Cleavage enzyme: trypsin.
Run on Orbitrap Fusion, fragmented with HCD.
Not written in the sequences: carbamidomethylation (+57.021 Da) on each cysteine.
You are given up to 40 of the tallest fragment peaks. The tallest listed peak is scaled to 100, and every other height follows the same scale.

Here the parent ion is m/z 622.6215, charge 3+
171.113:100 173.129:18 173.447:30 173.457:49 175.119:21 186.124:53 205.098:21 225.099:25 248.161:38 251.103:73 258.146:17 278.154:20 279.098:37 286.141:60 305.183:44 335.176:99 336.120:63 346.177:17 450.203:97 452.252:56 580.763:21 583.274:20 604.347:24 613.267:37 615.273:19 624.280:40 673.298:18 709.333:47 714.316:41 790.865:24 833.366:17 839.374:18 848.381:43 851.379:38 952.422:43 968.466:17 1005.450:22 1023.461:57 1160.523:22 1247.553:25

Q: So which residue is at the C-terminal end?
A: The residue is lysine (K).

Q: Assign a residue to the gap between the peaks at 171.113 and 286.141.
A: The separation is 115.028, consistent with aspartate (D) at residue mass 115.027.

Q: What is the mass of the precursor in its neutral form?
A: 1864.843 Da, obtained as 3 × (m/z − 1.00728).

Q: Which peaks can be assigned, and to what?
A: 171.113 [b2]; 225.099 [internal-SH]; 251.103 [internal-DY-CO]; 258.146 [a3]; 278.154 [y2]; 279.098 [internal-DY]; 286.141 [b3]; 335.176 [y3]; 336.120 [internal-DYG]; 450.203 [y4]; 580.763 [y10^2+]; 613.267 [y5]; 615.273 [y11-H2O^2+]; 624.280 [y11^2+]; 709.333 [y13^2+]; 714.316 [y6]; 790.865 [y14^2+]; 833.366 [y7-H2O]; 839.374 [y15-H2O^2+]; 848.381 [y15^2+]; 851.379 [y7]; 952.422 [y8]; 1005.450 [y9-H2O]; 1023.461 [y9]; 1160.523 [y10]; 1247.553 [y11]

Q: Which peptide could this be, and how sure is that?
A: AVDYGLSHATHTYN(deam)GMK
Estimated probability: 99%

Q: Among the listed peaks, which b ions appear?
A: b2 and b3.

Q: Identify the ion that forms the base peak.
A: Ion: b2. m/z: 171.113. Corresponds to the first 2 residues (AV), charge 1+.

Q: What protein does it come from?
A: N-acetylglucosamine-6-phosphate deacetylase (nagA, D5RCG4), residues 210 to 226.